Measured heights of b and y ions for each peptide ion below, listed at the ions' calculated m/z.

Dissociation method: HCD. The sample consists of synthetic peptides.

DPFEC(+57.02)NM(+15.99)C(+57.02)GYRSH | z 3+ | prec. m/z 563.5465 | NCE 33
156.077 <999> (y1)
200.109 <10> (y3++)
213.087 <240> (b2)
243.109 <110> (y2)
310.151 <40> (y5++)
360.155 <100> (b3)
390.166 <40> (y6++)
399.210 <110> (y3)
463.684 <50> (y7++)
489.198 <70> (b4)
520.705 <90> (y8++)
562.273 <90> (y4)
600.721 <240> (y9++)
619.295 <260> (y5)
649.229 <30> (b5)
665.242 <110> (y10++)
738.776 <120> (y11++)
763.272 <20> (b6)
779.325 <170> (y6)
926.361 <30> (y7)
1040.404 <20> (y8)

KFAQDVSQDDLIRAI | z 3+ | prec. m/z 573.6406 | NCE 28
132.102 <70> (y1)
203.139 <70> (y2)
238.137 <10> (b4++)
276.171 <50> (b2)
293.208 <60> (y5++)
295.650 <70> (b5++)
345.184 <90> (b6++)
347.208 <70> (b3)
359.240 <519> (y3)
388.701 <170> (b7++)
452.730 <20> (b8++)
472.264 <60> (y8++)
472.324 <999> (y4)
475.266 <100> (b4)
510.243 <50> (b9++)
515.780 <40> (y9++)
567.757 <50> (b10++)
585.408 <460> (y5)
590.293 <659> (b5)
689.362 <549> (b6)
700.435 <509> (y6)
758.891 <90> (b13++)
776.394 <210> (b7)
794.410 <90> (b14++)
815.462 <739> (y7)
904.452 <60> (b8)
943.521 <120> (y8)
1019.479 <30> (b9)
1030.553 <110> (y9)
1134.506 <140> (b10)
1247.590 <30> (b11)

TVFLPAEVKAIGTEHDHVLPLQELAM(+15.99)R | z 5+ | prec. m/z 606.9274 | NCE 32
175.119 <140> (y1)
197.099 <20> (y3++)
201.123 <999> (b2)
253.641 <60> (y4++)
322.154 <110> (y2)
348.192 <400> (b3)
382.192 <40> (y6++)
393.191 <569> (y3)
461.276 <60> (b4)
487.260 <280> (y8++)
506.276 <490> (y4)
543.802 <20> (y9++)
602.305 <20> (y15+++)
615.988 <20> (b17+++)
635.318 <709> (y5)
649.011 <20> (b18+++)
661.866 <20> (y11++)
686.705 <20> (b19+++)
725.384 <10> (y19+++)
758.408 <10> (b7)
763.377 <350> (y6)
787.909 <20> (y13++)
797.435 <20> (b15++)
799.437 <989> (b22+++)
801.421 <30> (y21+++)
842.451 <20> (b23+++)
857.477 <220> (b8)
876.461 <50> (y7)
923.478 <60> (b17++)
931.465 <50> (y16++)
973.013 <30> (b18++)
973.514 <190> (y8)
988.007 <30> (y17++)
1023.525 <50> (y18++)
1029.555 <70> (b19++)
1086.598 <50> (y9)
1134.623 <20> (b21++)
1185.666 <20> (y10)
1201.628 <30> (y21++)

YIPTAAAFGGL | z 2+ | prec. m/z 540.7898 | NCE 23
132.102 <929> (y1)
189.123 <819> (y2)
246.145 <889> (y3)
277.155 <629> (b2)
393.213 <849> (y4)
464.250 <969> (y5)
535.287 <160> (y6)
546.292 <150> (b5)
606.325 <100> (y7)
617.329 <649> (b6)
688.366 <509> (b7)
804.425 <999> (y9)
835.435 <420> (b8)
892.456 <210> (b9)
949.478 <450> (b10)

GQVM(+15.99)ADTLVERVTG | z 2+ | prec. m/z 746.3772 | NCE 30
177.087 <70> (y2)
186.087 <999> (b2)
276.155 <10> (y3)
285.156 <430> (b3)
432.191 <160> (b4)
432.257 <200> (y4)
503.228 <90> (b5)
561.299 <370> (y5)
604.303 <40> (y11++)
608.803 <70> (b11++)
618.255 <30> (b6)
653.837 <90> (y12++)
658.337 <20> (b12++)
660.367 <410> (y6)
708.861 <60> (b13++)
719.303 <30> (b7)
773.452 <250> (y7)
832.387 <40> (b8)
874.499 <440> (y8)
931.455 <30> (b9)
989.526 <509> (y9)
1060.563 <819> (y10)
1207.599 <440> (y11)
1216.599 <30> (b11)
1306.667 <160> (y12)

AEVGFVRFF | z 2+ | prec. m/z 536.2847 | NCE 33
166.086 <30> (y1)
201.087 <609> (b2)
300.155 <30> (b3)
313.155 <20> (y2)
357.177 <20> (b4)
358.200 <20> (y5++)
469.256 <90> (y3)
568.324 <210> (y4)
715.393 <200> (y5)
759.415 <20> (b7)
772.414 <999> (y6)
871.482 <549> (y7)
1000.525 <10> (y8)

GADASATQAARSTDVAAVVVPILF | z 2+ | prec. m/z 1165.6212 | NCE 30
166.086 <90> (y1)
244.093 <30> (b3)
279.170 <609> (y2)
315.130 <30> (b4)
402.162 <200> (b5)
473.199 <160> (b6)
489.307 <749> (y4)
544.260 <60> (b12++)
574.247 <70> (b7)
588.376 <130> (y5)
652.297 <999> (b14++)
701.831 <519> (b15++)
737.350 <619> (b16++)
772.869 <310> (b17++)
822.403 <30> (b18++)
844.380 <70> (b10)
1000.481 <90> (b11)
1087.513 <40> (b12)

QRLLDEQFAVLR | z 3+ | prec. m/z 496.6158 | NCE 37
175.119 <360> (y1)
285.167 <130> (b2)
288.203 <270> (y2)
313.685 <40> (b5++)
378.206 <60> (b6++)
387.271 <460> (y3)
398.251 <140> (b3)
458.309 <999> (y4)
511.335 <190> (b4)
605.377 <829> (y5)
626.362 <689> (b5)
733.436 <90> (y6)
755.405 <340> (b6)
862.478 <20> (y7)
883.463 <210> (b7)